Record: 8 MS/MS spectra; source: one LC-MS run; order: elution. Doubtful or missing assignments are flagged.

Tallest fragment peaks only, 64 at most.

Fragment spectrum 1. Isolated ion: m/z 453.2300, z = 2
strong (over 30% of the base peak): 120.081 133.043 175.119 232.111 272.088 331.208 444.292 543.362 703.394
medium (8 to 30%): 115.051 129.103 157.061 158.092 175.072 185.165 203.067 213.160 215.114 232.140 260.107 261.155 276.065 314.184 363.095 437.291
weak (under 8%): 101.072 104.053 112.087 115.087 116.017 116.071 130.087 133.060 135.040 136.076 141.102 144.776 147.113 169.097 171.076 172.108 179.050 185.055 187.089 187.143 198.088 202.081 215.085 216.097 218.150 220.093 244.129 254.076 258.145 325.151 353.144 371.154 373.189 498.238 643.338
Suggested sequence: SDC(cam)VIVGR (99%)
Theoretical neutral mass: 904.4437 Da
Error: +2.0 ppm
Observed mass: 904.445 Da
Stretches of unproven order: S1-D2
Ions assigned:
imm. R-NH3	112.087
imm. C(cam)	133.043
y1-NH3	158.092
a2	175.072
y1	175.119
b2-H2O	185.055
internal VI-CO	185.165
b2	203.067
internal VI	213.160
y2-NH3	215.114
internal C(cam)V-CO	232.111
y2	232.140
internal C(cam)V	260.107
internal DC(cam)	276.065
y3-NH3	314.184
y3	331.208
b3	363.095
internal C(cam)VI	373.189
y4	444.292
y5	543.362
y6	703.394

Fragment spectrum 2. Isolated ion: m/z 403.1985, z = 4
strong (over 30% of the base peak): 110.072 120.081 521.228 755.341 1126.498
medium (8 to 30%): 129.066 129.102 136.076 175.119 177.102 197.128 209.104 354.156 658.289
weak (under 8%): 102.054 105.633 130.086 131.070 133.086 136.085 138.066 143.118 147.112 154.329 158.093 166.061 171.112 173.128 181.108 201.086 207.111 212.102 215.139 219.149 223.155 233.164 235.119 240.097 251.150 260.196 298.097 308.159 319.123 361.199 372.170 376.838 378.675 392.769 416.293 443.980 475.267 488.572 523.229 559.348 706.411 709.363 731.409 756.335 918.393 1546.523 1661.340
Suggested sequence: EQILHAYPHC(cam)WR (99%)
Theoretical neutral mass: 1608.7620 Da
Error: +1.8 ppm
Observed mass: 1608.765 Da
Stretches of unproven order: E1-L4, H5-Y7
Ions assigned:
a1	102.054
imm. H	110.072
imm. Y	136.076
y1-NH3	158.093
y1	175.119
internal HA-CO	181.108
internal HA	209.104
internal LH-CO	223.155
internal PH	235.119
b2-H2O	240.097
internal LH	251.150
internal HC(cam)	298.097
y2	361.199
internal HAY	372.170
y3	521.228
y4	658.289
y5	755.341
y8	1126.498

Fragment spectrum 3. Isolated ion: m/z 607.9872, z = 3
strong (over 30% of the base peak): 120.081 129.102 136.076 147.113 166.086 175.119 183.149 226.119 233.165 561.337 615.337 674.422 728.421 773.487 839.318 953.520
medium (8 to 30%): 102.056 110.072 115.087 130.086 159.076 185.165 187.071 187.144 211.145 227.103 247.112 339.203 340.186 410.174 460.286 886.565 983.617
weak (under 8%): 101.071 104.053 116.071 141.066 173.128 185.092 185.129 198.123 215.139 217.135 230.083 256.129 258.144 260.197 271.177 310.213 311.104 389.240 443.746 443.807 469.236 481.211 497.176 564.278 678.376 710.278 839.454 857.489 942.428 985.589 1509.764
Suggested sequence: VM(ox)YADNEPLVITTAIR (99%)
Theoretical neutral mass: 1820.9342 Da
Error: +3.0 ppm
Observed mass: 1820.940 Da
Stretches of unproven order: V1-M2, D5-N6, T13-I15
Ions assigned:
imm. E	102.056
imm. M	104.053
imm. Y	136.076
y1	175.119
b2	247.112
y2-NH3	271.177
internal PLV	310.213
internal EPL	340.186
b3	410.174
y4	460.286
b4	481.211
y5	561.337
y6	674.422
b6	710.278
y7	773.487
b7	839.318
y8	886.565
y9	983.617

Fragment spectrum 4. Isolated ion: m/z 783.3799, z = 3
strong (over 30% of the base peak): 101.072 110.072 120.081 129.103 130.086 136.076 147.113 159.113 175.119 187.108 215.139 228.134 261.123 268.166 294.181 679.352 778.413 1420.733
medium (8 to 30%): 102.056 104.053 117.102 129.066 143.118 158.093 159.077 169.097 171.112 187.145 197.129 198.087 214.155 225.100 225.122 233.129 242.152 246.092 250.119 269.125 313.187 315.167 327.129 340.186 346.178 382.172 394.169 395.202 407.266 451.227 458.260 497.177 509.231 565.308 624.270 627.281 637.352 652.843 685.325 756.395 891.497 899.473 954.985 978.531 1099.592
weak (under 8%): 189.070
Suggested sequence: KTDIPYFTDC(cam)ESLVNGLGYR (90%)
Theoretical neutral mass: 2347.1154 Da
Error: +1.0 ppm
Observed mass: 2347.118 Da
Stretches of unproven order: K1-I4, P5-E11, G16-L17, G18-Y19
Ions assigned:
imm. E	102.056
imm. F	120.081
imm. Y	136.076
y1-NH3	158.093
y1	175.119
internal GLG	228.134
y3	395.202
b4	458.260
y5	565.308
y6	679.352
y7	778.413
y8	891.497
y9	978.531

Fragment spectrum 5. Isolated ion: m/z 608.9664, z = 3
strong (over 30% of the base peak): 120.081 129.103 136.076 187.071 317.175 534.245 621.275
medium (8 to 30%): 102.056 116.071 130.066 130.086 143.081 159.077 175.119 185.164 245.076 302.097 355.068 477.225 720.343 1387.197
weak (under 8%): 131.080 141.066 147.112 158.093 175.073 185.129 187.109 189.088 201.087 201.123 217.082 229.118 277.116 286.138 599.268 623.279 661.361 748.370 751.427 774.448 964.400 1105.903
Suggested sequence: STGEFLLIDEVSGGNMR (90%)
Theoretical neutral mass: 1823.8724 Da
Error: +2.7 ppm
Observed mass: 1823.877 Da
Stretches of unproven order: S1-T2, G3-I8, D9-E10, G14-M16
Ions assigned:
imm. E	102.056
imm. F	120.081
y1-NH3	158.093
y1	175.119
b2	189.088
y4	477.225
y5	534.245
y6	621.275
y7	720.343
y9	964.400

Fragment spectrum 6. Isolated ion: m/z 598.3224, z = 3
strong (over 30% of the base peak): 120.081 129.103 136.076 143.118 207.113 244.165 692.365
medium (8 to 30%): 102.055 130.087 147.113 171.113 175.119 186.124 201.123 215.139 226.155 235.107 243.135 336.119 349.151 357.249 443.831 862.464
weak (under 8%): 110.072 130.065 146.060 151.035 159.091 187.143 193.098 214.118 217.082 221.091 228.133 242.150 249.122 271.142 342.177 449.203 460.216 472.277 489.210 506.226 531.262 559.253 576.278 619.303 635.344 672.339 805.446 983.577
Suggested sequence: AYNVGALELGLGYDLPK (99%)
Theoretical neutral mass: 1791.9407 Da
Error: +2.6 ppm
Observed mass: 1791.945 Da
Stretches of unproven order: A1-Y2, V4-A6, L7-L9
Ions assigned:
imm. E	102.055
y1-H2O	129.103
y1-NH3	130.087
imm. Y	136.076
internal LG-CO	143.118
y1	147.113
internal LG	171.113
internal NV-CO	186.124
internal GY-CO	193.098
a2	207.113
internal NV	214.118
internal LE-CO	215.139
internal GY	221.091
y2-H2O	226.155
internal VGA	228.133
b2	235.107
internal GAL	242.150
internal LE	243.135
y2	244.165
internal NVG	271.142
internal GYD	336.119
internal NVGA	342.177
b3	349.151
y3	357.249
internal LGYD	449.203
y4	472.277
b6-NH3	559.253
b6	576.278
y5	635.344
b7-NH3	672.339
y6	692.365
y7	805.446
y8	862.464

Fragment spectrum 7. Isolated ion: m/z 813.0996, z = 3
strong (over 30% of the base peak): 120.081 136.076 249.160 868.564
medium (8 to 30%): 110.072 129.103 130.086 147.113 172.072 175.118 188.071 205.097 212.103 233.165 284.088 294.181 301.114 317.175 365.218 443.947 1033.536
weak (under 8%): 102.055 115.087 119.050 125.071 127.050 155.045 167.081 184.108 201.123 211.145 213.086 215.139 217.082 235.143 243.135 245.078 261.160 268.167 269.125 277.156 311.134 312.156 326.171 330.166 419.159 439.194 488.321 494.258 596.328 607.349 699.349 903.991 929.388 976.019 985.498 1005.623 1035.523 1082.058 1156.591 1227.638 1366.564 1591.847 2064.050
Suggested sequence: YLPNGSTIALTDREWILEAFK (90%)
Theoretical neutral mass: 2436.2689 Da
Error: +3.3 ppm
Observed mass: 2436.277 Da
Stretches of unproven order: Y1-L2, P3-I8, A9-D12, R13-I16
Ions assigned:
imm. E	102.055
imm. F	120.081
y1-H2O	129.103
y1-NH3	130.086
imm. Y	136.076
y1	147.113
internal NG	172.072
internal PN-CO	184.108
internal LP	211.145
internal PN	212.103
internal TI	215.139
internal TD	217.082
internal LE	243.135
a2	249.160
internal PNG	269.125
b2	277.156
y2	294.181
internal LTD-H2O	312.156
internal LTD	330.166
y3	365.218
y4	494.258
y9++	596.328
y5	607.349
y13	1591.847

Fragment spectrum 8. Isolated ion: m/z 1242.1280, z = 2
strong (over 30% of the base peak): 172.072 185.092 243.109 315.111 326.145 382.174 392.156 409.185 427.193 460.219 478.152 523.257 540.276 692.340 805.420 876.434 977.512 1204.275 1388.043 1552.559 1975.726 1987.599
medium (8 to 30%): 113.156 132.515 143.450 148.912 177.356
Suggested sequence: NGATTIVC(cam)PGFLFQTAINAMQTK (60%)
Observed mass: 2482.241 Da
Ions assigned:
b2	172.072
b3	243.109
internal C(cam)PG	315.111
b4-H2O	326.145
b5-H2O	427.193
b6-H2O	540.276
y6	692.340
y7	805.420
y9	977.512

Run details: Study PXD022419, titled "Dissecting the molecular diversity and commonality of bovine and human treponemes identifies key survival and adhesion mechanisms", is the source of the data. Recorded for this sample: material: cell pellet. Proteins were subjected to digestion with trypsin. Instrument | Q Exactive.